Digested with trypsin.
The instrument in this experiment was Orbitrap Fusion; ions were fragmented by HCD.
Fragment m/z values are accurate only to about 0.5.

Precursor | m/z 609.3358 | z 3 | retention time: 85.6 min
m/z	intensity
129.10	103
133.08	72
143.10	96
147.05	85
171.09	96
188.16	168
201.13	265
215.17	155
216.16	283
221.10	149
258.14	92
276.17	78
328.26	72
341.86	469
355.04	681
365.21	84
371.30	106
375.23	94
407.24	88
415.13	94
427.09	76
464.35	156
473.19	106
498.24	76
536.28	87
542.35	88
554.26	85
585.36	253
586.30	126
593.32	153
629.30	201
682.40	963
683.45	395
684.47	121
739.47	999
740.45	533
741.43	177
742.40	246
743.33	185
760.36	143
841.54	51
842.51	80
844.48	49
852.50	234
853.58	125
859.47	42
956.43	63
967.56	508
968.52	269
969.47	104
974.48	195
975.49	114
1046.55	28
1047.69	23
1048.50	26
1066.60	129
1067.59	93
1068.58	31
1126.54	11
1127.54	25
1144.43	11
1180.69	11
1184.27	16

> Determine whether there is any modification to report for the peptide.
No.

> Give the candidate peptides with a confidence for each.
NTSGLSSLVDLGPPLVEK
Assignment confidence: almost certain, 99%
Close rivals: none found

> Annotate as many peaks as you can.
147.05 y1
276.17 y2
375.23 y3
585.36 y5
682.40 y6
341.86 y6++
739.47 y7
852.50 y8
967.56 y9
1066.60 y10
216.16 b2
473.19 b5
760.36 b8
859.47 b9
974.48 b10
129.10 y1-H2O
258.14 y2-H2O
1048.50 y10-H2O
542.35 b6-H2O
629.30 b7-H2O
742.40 b8-H2O
841.54 b9-H2O
842.51 b9-NH3
956.43 b10-H2O
1126.54 b12-H2O
1127.54 b12-NH3
188.16 y3++ or a2
586.30 y5 isotope
683.45 y6 isotope
740.45 y7 isotope
853.58 y8 isotope
968.52 y9 isotope
975.49 b10 isotope
1067.59 y10 isotope

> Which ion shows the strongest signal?
The signal at m/z 739.47 is annotated y7: the last 7 residues (GPPLVEK), charge 1+.

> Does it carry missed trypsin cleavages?
None present.